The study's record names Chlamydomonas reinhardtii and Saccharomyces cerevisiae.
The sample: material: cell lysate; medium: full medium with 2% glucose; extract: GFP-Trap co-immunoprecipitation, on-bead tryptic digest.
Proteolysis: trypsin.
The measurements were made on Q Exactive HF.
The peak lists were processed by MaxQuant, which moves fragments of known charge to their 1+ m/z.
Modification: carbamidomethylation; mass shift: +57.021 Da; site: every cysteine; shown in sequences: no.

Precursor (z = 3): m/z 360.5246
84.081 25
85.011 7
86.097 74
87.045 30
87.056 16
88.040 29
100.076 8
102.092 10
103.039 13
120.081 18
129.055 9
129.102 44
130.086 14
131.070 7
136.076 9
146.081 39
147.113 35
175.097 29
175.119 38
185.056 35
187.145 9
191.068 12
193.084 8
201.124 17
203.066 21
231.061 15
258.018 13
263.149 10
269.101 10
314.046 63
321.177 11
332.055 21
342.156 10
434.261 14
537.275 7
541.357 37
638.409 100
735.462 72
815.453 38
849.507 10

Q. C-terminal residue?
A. R (arginine).

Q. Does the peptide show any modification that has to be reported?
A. Nope.

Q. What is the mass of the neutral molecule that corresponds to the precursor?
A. 1078.552 Da, calculated as (m/z − 1.00728) × 3.

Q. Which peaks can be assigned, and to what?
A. 638.409: y5; 86.097: immonium L/I; 735.462: y6; 175.119: y1; 541.357: y4; 88.040: a1; 203.066: a2; 87.056: immonium N; 231.061: b2; 849.507: y7

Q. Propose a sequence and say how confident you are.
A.
1. DDNPPPIRR (prob. 0.85)

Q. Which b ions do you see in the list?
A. b2.